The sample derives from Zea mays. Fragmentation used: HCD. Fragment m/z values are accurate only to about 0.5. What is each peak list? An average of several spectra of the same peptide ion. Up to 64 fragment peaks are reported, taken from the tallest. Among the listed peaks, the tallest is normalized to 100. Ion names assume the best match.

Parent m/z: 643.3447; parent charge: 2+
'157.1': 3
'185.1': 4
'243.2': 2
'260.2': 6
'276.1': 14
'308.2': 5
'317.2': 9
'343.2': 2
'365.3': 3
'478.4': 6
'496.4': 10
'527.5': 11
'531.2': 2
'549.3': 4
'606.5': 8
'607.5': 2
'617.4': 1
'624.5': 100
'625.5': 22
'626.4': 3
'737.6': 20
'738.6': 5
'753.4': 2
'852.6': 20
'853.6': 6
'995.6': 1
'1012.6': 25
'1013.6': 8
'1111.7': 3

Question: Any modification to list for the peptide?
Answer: Yes. Mods: carbamidomethylation on C4.

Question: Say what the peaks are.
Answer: 157.1 (b2-H2O); 243.2 (y2-NH3); 260.2 (y2); 317.2 (y3); 527.5 (y5); 531.2 (b5-H2O); 549.3 (b5); 606.5 (y6-H2O); 624.5 (y6); 625.5 (y6 isotope); 737.6 (y7); 738.6 (y7 isotope); 852.6 (y8); 853.6 (y8 isotope); 995.6 (y9-NH3); 1012.6 (y9); 1013.6 (y9 isotope)

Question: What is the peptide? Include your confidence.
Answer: SSVC(+57.02)DIPPIGLK, probability 99%

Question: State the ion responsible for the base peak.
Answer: The signal at m/z 624.5 is annotated y6: the last 6 residues (PPIGLK), charge 1+.

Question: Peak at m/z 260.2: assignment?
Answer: Peak m/z 260.2 -> y2: the last 2 residues (LK), charge 1+.